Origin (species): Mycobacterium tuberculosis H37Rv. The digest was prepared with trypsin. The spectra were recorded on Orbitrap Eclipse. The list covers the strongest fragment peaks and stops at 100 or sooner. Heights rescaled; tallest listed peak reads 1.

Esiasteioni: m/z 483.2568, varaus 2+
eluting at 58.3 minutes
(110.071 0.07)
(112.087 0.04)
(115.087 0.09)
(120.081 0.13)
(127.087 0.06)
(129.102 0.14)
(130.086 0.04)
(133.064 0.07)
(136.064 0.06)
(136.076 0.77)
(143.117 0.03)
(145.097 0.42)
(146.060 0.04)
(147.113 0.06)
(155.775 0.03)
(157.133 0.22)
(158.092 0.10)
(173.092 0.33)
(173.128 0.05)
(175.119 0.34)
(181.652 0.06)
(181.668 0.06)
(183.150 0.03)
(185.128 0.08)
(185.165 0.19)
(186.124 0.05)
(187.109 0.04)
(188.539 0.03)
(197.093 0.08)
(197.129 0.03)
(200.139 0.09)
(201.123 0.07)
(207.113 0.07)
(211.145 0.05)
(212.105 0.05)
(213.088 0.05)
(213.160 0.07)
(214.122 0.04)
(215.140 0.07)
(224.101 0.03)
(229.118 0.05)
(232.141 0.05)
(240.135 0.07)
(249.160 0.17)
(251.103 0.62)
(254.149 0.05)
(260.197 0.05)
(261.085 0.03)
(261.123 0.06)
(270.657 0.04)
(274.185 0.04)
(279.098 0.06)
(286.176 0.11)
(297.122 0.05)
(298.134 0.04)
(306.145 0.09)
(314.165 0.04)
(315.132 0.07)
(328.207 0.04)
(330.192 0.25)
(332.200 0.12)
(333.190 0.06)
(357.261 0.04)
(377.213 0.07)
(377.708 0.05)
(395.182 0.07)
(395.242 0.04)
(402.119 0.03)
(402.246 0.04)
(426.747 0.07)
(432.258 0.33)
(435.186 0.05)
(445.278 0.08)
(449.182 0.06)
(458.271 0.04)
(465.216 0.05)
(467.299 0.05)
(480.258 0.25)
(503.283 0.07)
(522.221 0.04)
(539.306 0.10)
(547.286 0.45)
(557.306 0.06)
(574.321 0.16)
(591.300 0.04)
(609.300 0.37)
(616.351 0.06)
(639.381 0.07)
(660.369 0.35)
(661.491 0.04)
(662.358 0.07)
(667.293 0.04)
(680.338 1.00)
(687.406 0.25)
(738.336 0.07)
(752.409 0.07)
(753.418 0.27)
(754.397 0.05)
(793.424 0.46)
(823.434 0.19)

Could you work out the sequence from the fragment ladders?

The precursor at m/z 483.2568, charge 2+, has a neutral mass of 964.499 Da.

y fragments, read from the C-terminus, starting with one water and one proton (19.018):
y1 175.119: +156.101 = R
y2 232.141: +57.022 = G
y3 333.190: +101.049 = T
y4 480.258: +147.068 = F
y5 609.300: +129.042 = E
y6 680.338: +71.038 = A
y7 793.424: +113.086 = L/I
Between the last y ion and the whole peptide (MH+): 172.08 = possibly A + T

b ions: N-terminus first, starting mass one proton (1.007):
b2 173.092: +172.085 = possibly A + T
b3 286.176: +113.084 = L/I

So far the sequence reads [gap 172.085]LAEFTGR, with masses in place of the unread parts. Any L could be I.

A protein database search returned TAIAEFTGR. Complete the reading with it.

TA accounts for the 172.085 gap (calc. 172.085).
Calculated mass 964.498 Da; observed 964.499 Da.

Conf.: 0.99
Ions assigned: 112.087 -> immonium R-NH3, 120.081 -> immonium F, 145.097 -> a2, 158.092 -> y1-NH3, 173.092 -> b2, 175.119 -> y1, 232.141 -> y2, 286.176 -> b3, 306.145 -> int. FTG, 333.190 -> y3, 435.186 -> int. EFTG, 480.258 -> y4, 609.300 -> y5, 680.338 -> y6, 793.424 -> y7